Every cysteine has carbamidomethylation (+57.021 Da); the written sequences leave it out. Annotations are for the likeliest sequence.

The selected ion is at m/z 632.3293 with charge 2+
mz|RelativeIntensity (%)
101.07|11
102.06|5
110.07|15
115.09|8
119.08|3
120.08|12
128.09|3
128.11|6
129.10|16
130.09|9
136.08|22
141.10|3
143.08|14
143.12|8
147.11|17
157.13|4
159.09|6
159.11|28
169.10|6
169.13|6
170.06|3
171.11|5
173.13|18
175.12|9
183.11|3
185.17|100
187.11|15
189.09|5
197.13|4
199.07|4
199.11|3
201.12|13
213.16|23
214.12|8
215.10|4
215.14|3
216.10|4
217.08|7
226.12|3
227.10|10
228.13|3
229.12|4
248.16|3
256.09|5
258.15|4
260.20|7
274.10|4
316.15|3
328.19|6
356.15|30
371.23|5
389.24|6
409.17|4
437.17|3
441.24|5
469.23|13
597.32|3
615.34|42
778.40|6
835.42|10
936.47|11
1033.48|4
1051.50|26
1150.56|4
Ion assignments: 147.11 [y1 +K] | 260.20 [y2 +I] | 389.24 [y3 +E] | 615.34 [y5 +PE] | 778.40 [y6 +Y] | 835.42 [y7 +G] | 936.47 [y8 +T] | 1051.50 [y9 +D] | 1150.56 [y10 +V] | 213.16 [b2 +LV] | 328.19 [b3 +D] | 129.10 [y1-H2O] | 130.09 [y1-NH3] | 371.23 [y3-H2O] | 597.32 [y5-H2O] | 1033.48 [y9-H2O] | 185.17 [a2] | 187.11 [internal-VD-CO] | 189.09 [internal-DT-CO] | 199.07 [internal-DT-H2O] | 199.11 [internal-PE-CO] | 215.10 [internal-VD] | 217.08 [internal-DT] | 227.10 [internal-PE] | 256.09 [internal-DTG-H2O] | 274.10 [internal-DTG] | 316.15 [internal-VDT] | 356.15 [internal-PEE] | 437.17 [internal-DTGY] | 469.23 [internal-PEEI] | 102.06 [imm E] | 136.08 [imm Y]
Possible sequences:
- LVDTGYPEEIK	99%
Mods: none | Chemical formula: C57H90N12O20 | Theoretical neutral mass: 1262.6394 Da | Mass error: +3.6 ppm | Bond coverage: 9 of 10 | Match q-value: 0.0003 | Precursor neutral mass: 1262.644 Da | Order not fixed by the main ion series: P7-E8

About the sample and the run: The study's record names Caenorhabditis elegans and Homo sapiens. Digestion: trypsin. Run on Q Exactive HF, fragmented with HCD.